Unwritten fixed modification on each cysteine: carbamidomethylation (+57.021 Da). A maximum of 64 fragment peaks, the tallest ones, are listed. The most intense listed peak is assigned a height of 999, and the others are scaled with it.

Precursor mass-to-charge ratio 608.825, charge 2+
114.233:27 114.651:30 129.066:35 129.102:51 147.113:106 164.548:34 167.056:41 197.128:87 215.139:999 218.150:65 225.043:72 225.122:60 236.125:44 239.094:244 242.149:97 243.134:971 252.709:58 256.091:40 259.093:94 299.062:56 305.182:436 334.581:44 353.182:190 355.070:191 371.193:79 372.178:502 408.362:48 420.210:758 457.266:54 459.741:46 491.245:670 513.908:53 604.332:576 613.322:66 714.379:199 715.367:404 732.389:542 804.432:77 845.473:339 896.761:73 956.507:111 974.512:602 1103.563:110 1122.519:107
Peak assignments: y1+ +K at 147.113 | y2+ +A at 218.150 | y3+ +S at 305.182 | y4+ +N[Deamidated] at 420.210 | y5+ +A at 491.245 | y6+ +L at 604.332 | y7+ +Q at 732.389 | y8+ +L at 845.473 | y9+ +E at 974.512 | y10+ +E at 1103.563 | b2+ +LE at 243.134 | b3+ +E at 372.178 | b5+ +LQ at 613.322 | y1-H2O+ at 129.102 | y7-H2O+ at 714.379 | y7-NH3+ at 715.367 | y9-H2O+ at 956.507 | b2-H2O+ at 225.122 | a2+ at 215.139 | internal-LQ at 242.149 | internal-EE at 259.093 | internal-ELQ-H2O at 353.182 | internal-ELQ at 371.193
Peptide call: LEELQLAN[Deamidated]SAK (99%)
Mods: deamidation on N8 | Matched intensity: 85% | Bond coverage: 10 of 10 | Protein match: Myotubularin (MTM1, Q13496) | Protein positions: 571-581 | Neutral mass: 1215.635 Da | Order not fixed by the main ion series: none

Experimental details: organism=Homo sapiens. Proteins were digested with trypsin. Frag. method: HCD.